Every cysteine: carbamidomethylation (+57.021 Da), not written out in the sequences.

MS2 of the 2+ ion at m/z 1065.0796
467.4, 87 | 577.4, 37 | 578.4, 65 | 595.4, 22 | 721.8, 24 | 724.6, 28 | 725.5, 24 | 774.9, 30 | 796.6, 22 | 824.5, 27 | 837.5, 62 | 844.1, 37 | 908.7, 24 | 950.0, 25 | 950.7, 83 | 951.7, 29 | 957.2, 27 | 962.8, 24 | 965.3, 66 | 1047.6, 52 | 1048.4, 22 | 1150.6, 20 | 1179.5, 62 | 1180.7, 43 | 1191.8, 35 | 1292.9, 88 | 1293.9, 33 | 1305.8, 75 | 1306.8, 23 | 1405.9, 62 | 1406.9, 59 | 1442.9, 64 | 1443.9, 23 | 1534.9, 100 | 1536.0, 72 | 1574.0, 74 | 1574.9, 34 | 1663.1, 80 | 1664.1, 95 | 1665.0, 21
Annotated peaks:
467.4  y4
595.4  y5
724.6  y6
837.5  y7
950.7  y8
1191.8  y10
1305.8  y11
1442.9  y12
721.8  y12 2+
1574.0  y13
844.1  y14 2+
908.7  y15 2+
965.3  y16 2+
824.5  b7
1292.9  b11
1405.9  b12
1534.9  b13
1663.1  b14
577.4  y5-H2O
578.4  y5-NH3
796.6  a7
951.7  y8 13C
1293.9  b11 13C
1306.8  y11 13C
1406.9  b12 13C
1443.9  y12 13C
1536.0  b13 13C
1574.9  y13 13C
1664.1  b14 13C
Putative peptide: SIIEIMHNQILLEQPQSK(+8)
Estimated confidence: 0.99
Molecular formula: C87[13C]6H157N23[15N]2O29S
Theoretical neutral mass: 2128.1442 Da
Backbone bonds with an ion: 12 of 17
Protein: Uncharacterized protein (NWMN_1187, A0A0H3KCG1)
Protein positions: 368-385
Species: Staphylococcus aureus

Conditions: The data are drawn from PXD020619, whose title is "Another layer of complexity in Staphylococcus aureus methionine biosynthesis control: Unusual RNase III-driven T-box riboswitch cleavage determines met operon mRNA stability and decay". Species: Staphylococcus aureus subsp. aureus str. Newman. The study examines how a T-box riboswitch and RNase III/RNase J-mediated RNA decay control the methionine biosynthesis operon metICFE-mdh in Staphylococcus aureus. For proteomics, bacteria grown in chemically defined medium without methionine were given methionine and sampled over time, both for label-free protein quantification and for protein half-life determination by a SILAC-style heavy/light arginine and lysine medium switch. The proteins were cleaved with trypsin. Fragment masses are of low resolution, good to about 0.5 m/z.